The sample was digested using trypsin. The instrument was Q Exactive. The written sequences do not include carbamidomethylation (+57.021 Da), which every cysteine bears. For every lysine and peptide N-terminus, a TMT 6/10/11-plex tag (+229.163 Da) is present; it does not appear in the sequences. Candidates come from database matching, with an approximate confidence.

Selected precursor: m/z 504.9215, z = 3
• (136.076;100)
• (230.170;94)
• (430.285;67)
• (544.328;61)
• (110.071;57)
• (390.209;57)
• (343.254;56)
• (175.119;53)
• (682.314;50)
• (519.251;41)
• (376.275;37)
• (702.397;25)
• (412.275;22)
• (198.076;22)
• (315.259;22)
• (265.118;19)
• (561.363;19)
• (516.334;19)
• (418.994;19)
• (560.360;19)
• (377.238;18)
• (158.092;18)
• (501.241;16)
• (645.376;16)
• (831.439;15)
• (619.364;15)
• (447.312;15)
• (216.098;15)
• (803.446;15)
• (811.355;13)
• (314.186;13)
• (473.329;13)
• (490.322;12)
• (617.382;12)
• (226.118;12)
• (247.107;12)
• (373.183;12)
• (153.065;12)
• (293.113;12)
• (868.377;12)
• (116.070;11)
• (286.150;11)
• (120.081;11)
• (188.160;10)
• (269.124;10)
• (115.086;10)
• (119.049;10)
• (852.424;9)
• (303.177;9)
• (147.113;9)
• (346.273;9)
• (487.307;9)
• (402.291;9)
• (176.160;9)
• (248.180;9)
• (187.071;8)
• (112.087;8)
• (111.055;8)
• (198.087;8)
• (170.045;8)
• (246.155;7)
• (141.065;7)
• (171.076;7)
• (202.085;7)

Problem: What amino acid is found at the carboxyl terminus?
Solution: Arginine (R)

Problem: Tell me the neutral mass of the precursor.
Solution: Mass (neutral) 1511.743 Da, computed as (m/z − 1.00728) × 3.

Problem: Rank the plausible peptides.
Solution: LSNTGEYESQR 99%

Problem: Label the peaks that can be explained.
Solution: 112.087: imm R-17 | 136.076: imm Y | 158.092: y1-17 | 175.119: y1 | 187.071: GE internal | 198.087: NT-18 internal | 216.098: NT internal | 230.170: tag ion | 265.118: EY-28 internal | 286.150: y2-17 | 293.113: EY internal | 303.177: y2 | 315.259: a1 | 343.254: b1 | 373.183: y3-17 | 390.209: y3 | 402.291: a2 | 412.275: b2-18 | 430.285: b2 | 501.241: y4-18 | 516.334: a3 | 519.251: y4 | 544.328: b3 | 617.382: a4 | 645.376: b4 | 682.314: y5 | 702.397: b5 | 803.446: a6 | 811.355: y6 | 831.439: b6 | 868.377: y7